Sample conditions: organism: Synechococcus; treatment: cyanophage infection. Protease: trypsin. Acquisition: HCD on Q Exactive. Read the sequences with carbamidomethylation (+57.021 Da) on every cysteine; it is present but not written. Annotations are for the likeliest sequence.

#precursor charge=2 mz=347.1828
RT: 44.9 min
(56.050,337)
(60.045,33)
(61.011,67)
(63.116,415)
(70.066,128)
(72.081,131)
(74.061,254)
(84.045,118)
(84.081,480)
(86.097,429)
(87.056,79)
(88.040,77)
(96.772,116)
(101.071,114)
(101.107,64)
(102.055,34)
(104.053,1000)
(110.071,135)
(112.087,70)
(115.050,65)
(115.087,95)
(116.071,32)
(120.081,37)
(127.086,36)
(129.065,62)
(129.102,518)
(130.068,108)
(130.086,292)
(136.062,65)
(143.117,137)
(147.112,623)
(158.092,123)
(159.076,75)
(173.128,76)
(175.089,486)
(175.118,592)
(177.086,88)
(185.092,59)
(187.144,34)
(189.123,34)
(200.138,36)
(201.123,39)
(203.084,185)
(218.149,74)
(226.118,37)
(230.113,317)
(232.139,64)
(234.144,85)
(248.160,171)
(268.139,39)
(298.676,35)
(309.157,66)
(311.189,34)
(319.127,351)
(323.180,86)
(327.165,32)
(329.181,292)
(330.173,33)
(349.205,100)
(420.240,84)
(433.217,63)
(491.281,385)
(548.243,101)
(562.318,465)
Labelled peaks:
* 74.061 = imm. T
* 84.081 = imm. K-17
* 101.107 = imm. K
* 104.053 = imm. M
* 129.102 = y1-18
* 130.086 = y1-17
* 147.112 = y1
* 175.089 = a2
* 203.084 = b2
* 248.160 = y2
* 349.205 = y3
* 420.240 = y4
* 491.281 = y5
* 562.318 = y6
Interpretation: MAAATTK
Certainty: 0.99
Other candidates: -
Mods: none; Theoretical neutral mass: 692.3527 Da; Intensity explained: 47%; Cleavages seen: 6 of 6; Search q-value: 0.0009